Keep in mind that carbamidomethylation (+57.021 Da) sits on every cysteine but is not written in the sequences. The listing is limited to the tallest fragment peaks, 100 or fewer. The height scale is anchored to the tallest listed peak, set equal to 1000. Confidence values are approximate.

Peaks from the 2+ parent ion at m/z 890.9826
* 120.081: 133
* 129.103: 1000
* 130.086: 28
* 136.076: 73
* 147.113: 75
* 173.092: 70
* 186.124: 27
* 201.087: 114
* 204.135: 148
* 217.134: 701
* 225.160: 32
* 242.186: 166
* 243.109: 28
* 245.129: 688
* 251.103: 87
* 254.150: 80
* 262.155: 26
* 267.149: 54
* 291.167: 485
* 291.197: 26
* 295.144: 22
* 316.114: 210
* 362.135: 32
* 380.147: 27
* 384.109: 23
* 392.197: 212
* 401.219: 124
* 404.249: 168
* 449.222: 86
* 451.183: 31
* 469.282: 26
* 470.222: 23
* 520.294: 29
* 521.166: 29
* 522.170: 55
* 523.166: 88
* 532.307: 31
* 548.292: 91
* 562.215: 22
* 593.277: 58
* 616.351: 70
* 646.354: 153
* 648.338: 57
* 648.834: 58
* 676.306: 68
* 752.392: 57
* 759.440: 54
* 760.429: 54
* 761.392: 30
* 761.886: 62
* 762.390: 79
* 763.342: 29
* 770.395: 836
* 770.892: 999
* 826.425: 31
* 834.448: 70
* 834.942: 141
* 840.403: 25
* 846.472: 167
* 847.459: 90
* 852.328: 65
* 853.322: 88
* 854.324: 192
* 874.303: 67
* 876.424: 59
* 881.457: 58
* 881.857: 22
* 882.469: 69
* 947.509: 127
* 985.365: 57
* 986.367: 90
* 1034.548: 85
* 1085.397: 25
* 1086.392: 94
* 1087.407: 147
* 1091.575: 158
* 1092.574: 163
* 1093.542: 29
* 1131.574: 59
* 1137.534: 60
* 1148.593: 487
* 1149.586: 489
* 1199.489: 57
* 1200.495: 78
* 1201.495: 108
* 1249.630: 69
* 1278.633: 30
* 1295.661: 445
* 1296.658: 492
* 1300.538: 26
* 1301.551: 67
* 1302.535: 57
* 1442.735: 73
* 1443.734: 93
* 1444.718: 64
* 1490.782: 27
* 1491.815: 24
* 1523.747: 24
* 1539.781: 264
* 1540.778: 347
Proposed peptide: LKPFFGGSTSINQISGK
Est. probability: 99%
Mods: none
Calculated monoisotopic mass: 1779.9519 Da
Precursor mass error: -0.7 ppm
Intensity explained: 61%
Cleavages seen: 15 of 16
From protein: Oxysterol-binding protein-related protein 5 (OSBPL5, Q9H0X9)
Residues: 572-588
Species: Homo sapiens
Order not shown by the fragments: L1-K2
What each peak is: y1 at 147.113, y2 at 204.135, y3 at 291.167, y4 at 404.249, y5 at 532.307, y6 at 646.354, y7 at 759.440, y8 at 846.472, y9 at 947.509, y10 at 1034.548, y11 at 1091.575, y12 at 1148.593, y13 at 1295.661, y13++ at 648.338, y14 at 1442.735, y15 at 1539.781, y15++ at 770.395, b2 at 242.186, b8 at 834.448, b14 at 1490.782, y1-H2O at 129.103, y1-NH3 at 130.086, y2-H2O at 186.124, y12-NH3 at 1131.574, y13-NH3 at 1278.633, y15-H2O++ at 761.392, y15-NH3++ at 761.886, b2-NH3 at 225.160, b4-NH3 at 469.282, b5-NH3 at 616.351, prec-NH3++ at 882.469, internal-PFF at 392.197, internal-PFFG at 449.222, internal-KPFF at 520.294, internal-PFFGGS at 593.277, imm(F) at 120.081, y13++ iso1 at 648.834, y15-NH3++ iso1 at 762.390, y15++ iso1 at 770.892, y11 iso1 at 1092.574, y13 iso1 at 1296.658, y14 iso1 at 1443.734, y15 iso1 at 1540.778

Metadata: The sample derives from Homo sapiens. Proteins were proteolysed with trypsin. Tandem mass spectra were obtained by HCD.